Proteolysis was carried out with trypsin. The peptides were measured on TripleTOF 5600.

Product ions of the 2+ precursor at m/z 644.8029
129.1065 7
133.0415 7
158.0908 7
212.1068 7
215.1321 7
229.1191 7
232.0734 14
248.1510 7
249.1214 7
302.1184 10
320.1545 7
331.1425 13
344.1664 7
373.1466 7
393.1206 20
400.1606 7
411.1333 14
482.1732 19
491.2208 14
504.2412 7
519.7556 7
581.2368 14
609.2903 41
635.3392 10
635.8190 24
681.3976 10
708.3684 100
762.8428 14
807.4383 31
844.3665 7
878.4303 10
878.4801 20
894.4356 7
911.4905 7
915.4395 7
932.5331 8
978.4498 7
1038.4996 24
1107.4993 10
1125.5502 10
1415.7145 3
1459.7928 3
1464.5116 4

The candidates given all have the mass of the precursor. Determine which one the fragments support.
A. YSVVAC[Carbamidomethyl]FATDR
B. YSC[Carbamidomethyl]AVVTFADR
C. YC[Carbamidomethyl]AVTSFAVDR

Candidate B, YSC[Carbamidomethyl]AVVTFADR.

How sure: 0.99
Explained peaks: immonium C(cam) at 133.0415 | y1-NH3 at 158.0908 | internal-C[Carbamidomethyl]A at 232.0734 | internal-TF at 249.1214 | internal-C[Carbamidomethyl]AV at 331.1425 | b3-H2O at 393.1206 | b3 at 411.1333 | b4 at 482.1732 | y4-NH3 at 491.2208 | y9^2 at 519.7556 | b5 at 581.2368 | y5 at 609.2903 | y6 at 708.3684 | y7 at 807.4383 | y8 at 878.4801 | y9 at 1038.4996 | y10 at 1125.5502